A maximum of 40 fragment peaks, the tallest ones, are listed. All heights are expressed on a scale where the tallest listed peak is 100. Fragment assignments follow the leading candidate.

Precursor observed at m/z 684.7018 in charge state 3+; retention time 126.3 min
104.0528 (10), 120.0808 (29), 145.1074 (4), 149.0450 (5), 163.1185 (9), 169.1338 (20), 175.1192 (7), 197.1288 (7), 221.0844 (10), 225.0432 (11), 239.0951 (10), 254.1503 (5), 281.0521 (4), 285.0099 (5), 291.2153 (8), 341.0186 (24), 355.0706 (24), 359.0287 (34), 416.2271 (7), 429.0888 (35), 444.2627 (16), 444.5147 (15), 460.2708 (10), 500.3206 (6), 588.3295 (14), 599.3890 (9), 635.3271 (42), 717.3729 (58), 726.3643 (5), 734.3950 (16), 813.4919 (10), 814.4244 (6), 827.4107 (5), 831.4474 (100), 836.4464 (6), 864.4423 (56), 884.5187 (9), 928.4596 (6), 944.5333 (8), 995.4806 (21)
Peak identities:
y1 +R	175.1192
y6	635.3271
y7 +V	734.3950
y8 +P	831.4474
y8^2+	416.2271
y9 +L	944.5333
b3 +(+144.10)-LAM	460.2708
b4 +Q	588.3295
b5 +E	717.3729
b6 +F	864.4423
b7 +M	995.4806
y8-NH3	814.4244
a6	836.4464
int(PV-CO)	169.1338
int(PV)	197.1288
int(PVG)	254.1503
immonium M	104.0528
immonium F	120.0808
Candidate sequences:
#1 (+144.10)-LAMQEFMILPVGAANFR (confidence 0.99)
Bonds covered: 10 of 16; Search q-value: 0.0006; Species: Homo sapiens; Residues whose order the peaks leave open: L1-M3, G12-F16

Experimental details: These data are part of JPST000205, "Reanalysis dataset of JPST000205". Derived from Homo sapiens. Proteins were digested with trypsin. The mass spectrometer used for acquisition was LTQ Orbitrap Velos.